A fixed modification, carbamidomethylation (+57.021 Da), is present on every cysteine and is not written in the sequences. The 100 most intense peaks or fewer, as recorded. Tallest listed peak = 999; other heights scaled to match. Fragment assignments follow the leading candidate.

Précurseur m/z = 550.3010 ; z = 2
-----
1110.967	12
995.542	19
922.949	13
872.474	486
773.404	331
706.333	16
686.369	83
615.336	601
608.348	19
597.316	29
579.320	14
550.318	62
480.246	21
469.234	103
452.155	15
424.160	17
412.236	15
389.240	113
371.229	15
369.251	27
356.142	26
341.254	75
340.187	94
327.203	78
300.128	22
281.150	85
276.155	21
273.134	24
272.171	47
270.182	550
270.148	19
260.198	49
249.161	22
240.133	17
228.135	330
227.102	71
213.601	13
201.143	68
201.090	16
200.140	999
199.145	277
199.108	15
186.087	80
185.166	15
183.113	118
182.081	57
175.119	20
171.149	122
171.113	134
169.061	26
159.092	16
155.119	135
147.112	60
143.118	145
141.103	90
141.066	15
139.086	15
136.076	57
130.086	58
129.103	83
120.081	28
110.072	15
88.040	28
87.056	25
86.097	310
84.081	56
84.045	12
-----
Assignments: [(200.140, "a2+"), (615.336, "y5+"), (872.474, "y8+"), (773.404, "y7+"), (228.135, "b2+"), (86.097, "immonium L/I"), (389.240, "y3+"), (340.187, "PEL internal"), (129.103, "y1-H2O+"), (686.369, "y6+"), (327.203, "b3+"), (227.102, "PE internal"), (201.143, "a2+ 13C"), (147.112, "y1+"), (130.086, "y1-NH3+"), (84.081, "immonium K-NH3"), (87.056, "a1+"), (276.155, "y2+"), (199.108, "PE-CO internal"), (371.229, "y3-H2O+"), (84.045, "immonium E-H2O")]
Peptide matches:
1. NIVSAPELEK | 0.99
Modifications: none; Molecular formula: C48H82N12O17; Monoisotopic mass: 1098.5921 Da; Precursor error: -4.2 ppm; Matched intensity: 59%; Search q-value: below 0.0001; Neutral mass: 1098.587 Da

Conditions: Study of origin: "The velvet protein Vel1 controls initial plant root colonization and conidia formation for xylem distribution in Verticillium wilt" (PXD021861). The biological material was derived from Verticillium dahliae JR2. Protease: trypsin. Measurements were performed with Q Exactive HF as the instrument. The peak lists were processed by MaxQuant, which moves fragments of known charge to their 1+ m/z.